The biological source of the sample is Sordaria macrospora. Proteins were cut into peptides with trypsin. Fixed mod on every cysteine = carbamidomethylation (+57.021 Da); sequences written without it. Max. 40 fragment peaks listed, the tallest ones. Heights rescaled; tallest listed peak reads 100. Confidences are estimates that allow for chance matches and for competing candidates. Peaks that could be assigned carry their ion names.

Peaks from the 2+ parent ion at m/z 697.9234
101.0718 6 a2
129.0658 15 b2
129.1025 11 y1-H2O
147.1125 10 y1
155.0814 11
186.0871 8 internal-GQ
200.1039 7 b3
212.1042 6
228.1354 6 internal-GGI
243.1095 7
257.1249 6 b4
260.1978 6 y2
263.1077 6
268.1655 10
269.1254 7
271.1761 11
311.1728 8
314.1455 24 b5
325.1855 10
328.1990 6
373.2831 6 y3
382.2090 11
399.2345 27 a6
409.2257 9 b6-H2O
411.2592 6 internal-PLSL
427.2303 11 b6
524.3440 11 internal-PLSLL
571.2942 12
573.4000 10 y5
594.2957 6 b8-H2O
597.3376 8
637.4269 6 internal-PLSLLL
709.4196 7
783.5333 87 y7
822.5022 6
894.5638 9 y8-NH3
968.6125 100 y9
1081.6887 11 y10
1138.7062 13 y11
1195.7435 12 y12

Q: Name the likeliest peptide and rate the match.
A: GAAGGIGQPLSLLLK
ID confidence: 0.99